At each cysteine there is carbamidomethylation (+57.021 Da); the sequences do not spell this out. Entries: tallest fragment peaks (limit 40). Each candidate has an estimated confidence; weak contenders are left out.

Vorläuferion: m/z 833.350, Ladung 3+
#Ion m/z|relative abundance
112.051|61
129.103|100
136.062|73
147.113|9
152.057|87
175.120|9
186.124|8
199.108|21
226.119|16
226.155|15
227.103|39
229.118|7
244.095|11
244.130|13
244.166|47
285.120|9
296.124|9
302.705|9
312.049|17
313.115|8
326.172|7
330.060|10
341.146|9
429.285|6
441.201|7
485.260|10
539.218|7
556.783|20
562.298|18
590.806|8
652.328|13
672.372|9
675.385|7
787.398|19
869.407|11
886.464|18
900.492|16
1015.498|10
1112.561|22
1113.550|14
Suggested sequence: LDKPS[Phospho]EPENS[Phospho]EPEVDENGKPK (99%)
Formula: C98H158N26O46P2 | Matched intensity: 39% | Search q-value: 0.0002 | Protein match: JmjC domain-containing protein (dmm-1, Q1K4Y2)
Peak assignments: {"147.113": "y1", "244.166": "y2", "429.285": "y4", "672.372": "y6", "787.398": "y7", "886.464": "y8", "1015.498": "y9", "1112.561": "y10", "556.783": "y10++", "229.118": "b2", "129.103": "y1-H2O", "226.155": "y2-H2O", "652.328": "b6-H3PO4", "326.172": "int. PEV", "341.146": "int. PEN", "441.201": "int. PEVD"}

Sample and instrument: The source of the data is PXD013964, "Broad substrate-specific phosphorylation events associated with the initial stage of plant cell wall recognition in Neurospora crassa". The biological source of the sample is Neurospora crassa. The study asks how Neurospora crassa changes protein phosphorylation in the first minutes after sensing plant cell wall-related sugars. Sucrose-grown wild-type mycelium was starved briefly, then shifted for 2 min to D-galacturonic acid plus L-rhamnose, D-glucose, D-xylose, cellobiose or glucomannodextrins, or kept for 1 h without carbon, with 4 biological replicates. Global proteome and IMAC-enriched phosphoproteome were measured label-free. Sample conditions: strain: FGSC 2489; genotype: wild type; medium: Vogel's salts, pre-grown on 2% sucrose; treatment: glucomannodextrins; dose: 2 mM; time: 2 minute; extract: IMAC phosphopeptide enrichment. Protein digestion was performed with trypsin. MS used: Q Exactive.